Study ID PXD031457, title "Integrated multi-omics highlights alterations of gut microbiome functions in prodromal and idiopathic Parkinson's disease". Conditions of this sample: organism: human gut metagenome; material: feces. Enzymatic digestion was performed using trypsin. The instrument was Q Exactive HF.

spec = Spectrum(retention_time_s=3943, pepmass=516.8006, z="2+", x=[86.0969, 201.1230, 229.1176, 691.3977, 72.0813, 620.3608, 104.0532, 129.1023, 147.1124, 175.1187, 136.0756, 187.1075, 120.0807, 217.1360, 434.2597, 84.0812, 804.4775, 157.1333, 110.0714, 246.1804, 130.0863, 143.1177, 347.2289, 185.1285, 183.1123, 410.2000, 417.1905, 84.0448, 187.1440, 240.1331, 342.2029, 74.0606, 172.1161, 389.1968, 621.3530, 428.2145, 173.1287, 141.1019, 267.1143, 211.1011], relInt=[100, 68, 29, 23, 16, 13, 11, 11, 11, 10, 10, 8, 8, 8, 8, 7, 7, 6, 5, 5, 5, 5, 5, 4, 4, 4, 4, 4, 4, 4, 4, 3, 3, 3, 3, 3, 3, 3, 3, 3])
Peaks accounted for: 72.0813 [Imm-V], 74.0606 [Imm-T], 84.0812 [Imm-K-NH3], 86.0969 [Imm-L/I], 129.1023 [y1-H2O], 130.0863 [y1-NH3], 147.1124 [y1], 157.1333 [internal IA-CO], 185.1285 [internal IA], 187.1075 [internal SV], 201.1230 [a2], 229.1176 [b2], 246.1804 [y2], 342.2029 [b3], 347.2289 [y3], 434.2597 [y4], 620.3608 [y6], 691.3977 [y7], 804.4775 [y8]
Best hit: DLIASVSTVK (99%)
Monoisotopic mass: 1031.5863 Da | Precursor error: +0.4 ppm | Precursor neutral mass: 1031.587 Da | Order not shown by the fragments: D1-L2, S5-V6